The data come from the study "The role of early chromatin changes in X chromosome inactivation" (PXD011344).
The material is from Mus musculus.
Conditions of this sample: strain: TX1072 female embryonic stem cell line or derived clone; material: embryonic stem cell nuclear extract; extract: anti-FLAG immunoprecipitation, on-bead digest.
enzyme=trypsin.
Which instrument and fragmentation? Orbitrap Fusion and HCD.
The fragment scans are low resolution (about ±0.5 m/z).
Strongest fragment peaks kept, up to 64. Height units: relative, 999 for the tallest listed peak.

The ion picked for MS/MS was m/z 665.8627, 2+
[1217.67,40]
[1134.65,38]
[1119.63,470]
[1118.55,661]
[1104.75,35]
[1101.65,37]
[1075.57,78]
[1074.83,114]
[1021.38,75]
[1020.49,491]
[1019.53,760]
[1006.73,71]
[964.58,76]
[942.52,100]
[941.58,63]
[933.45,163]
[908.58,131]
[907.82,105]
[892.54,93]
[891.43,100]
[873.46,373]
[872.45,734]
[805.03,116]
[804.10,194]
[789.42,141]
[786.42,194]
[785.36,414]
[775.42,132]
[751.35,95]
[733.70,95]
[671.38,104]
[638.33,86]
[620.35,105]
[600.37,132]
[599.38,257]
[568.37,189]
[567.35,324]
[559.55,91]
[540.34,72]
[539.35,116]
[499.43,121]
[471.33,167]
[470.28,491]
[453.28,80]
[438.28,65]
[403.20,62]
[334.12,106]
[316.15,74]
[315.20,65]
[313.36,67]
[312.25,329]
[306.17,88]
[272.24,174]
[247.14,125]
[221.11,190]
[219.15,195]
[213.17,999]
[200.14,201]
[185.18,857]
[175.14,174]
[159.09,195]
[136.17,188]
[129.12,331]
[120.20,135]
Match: LVVFSWEPTPR - 99%
PTMs: none; Formula: C64H95N15O16; Precursor error: +2.0 ppm; Explained intensity: 63%; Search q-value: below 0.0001; Organism: Mus musculus; Measured neutral mass: 1329.711 Da; Stretches of unproven order: P8-T9
Annotation:
[1217.67,40] "y10"
[1134.65,38] "none"
[1119.63,470] "y9 13C"
[1118.55,661] "y9"
[1104.75,35] "none"
[1101.65,37] "y9-NH3"
[1075.57,78] "none"
[1074.83,114] "none"
[1021.38,75] "none"
[1020.49,491] "y8 13C"
[1019.53,760] "y8"
[1006.73,71] "none"
[964.58,76] "none"
[942.52,100] "none"
[941.58,63] "b8-NH3"
[933.45,163] "none"
[908.58,131] "none"
[907.82,105] "none"
[892.54,93] "none"
[891.43,100] "none"
[873.46,373] "y7 13C"
[872.45,734] "y7"
[805.03,116] "none"
[804.10,194] "none"
[789.42,141] "none"
[786.42,194] "y6 13C"
[785.36,414] "y6"
[775.42,132] "none"
[751.35,95] "none"
[733.70,95] "none"
[671.38,104] "none"
[638.33,86] "none"
[620.35,105] "none"
[600.37,132] "y5 13C"
[599.38,257] "y5"
[568.37,189] "none"
[567.35,324] "none"
[559.55,91] "none"
[540.34,72] "none"
[539.35,116] "none"
[499.43,121] "none"
[471.33,167] "y4 13C"
[470.28,491] "y4"
[453.28,80] "y4-NH3"
[438.28,65] "none"
[403.20,62] "none"
[334.12,106] "none"
[316.15,74] "none"
[315.20,65] "none"
[313.36,67] "none"
[312.25,329] "b3"
[306.17,88] "none"
[272.24,174] "y2"
[247.14,125] "none"
[221.11,190] "none"
[219.15,195] "none"
[213.17,999] "b2"
[200.14,201] "none"
[185.18,857] "a2"
[175.14,174] "y1"
[159.09,195] "imm. W"
[136.17,188] "none"
[129.12,331] "none"
[120.20,135] "imm. F"